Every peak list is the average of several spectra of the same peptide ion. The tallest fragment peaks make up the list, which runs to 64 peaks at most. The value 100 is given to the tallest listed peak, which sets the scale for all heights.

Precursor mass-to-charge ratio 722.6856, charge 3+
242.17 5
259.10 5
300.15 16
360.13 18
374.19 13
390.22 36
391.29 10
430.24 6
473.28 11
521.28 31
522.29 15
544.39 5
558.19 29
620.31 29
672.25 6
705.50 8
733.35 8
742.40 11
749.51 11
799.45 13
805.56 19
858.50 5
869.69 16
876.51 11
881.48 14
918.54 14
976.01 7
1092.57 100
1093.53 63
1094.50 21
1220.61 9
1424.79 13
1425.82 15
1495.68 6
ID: PSDEELAGFKPDFIVMN[Deamidated]GAK, 99%
Mods: deamidation on N17; Theoretical neutral mass: 2165.0351 Da; Share of listed intensity explained: 68%; Protein's organism: Escherichia coli
Explained peaks: 1092.57: y10, 1093.53: y10 M+1, 390.22: y4, 521.28: y5, 558.19: b5, 620.31: y6, 300.15: b3, 869.69: y16^2, 918.54: a9, 799.45: b8, 1424.79: y13, 742.40: b7, 391.29: y4 M+1, 1220.61: y11, 733.35: y7, 1495.68: y14

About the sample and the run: Taxon: Escherichia coli. Fragmented by HCD. Fragments were measured at unit resolution, so match them within 0.5 m/z.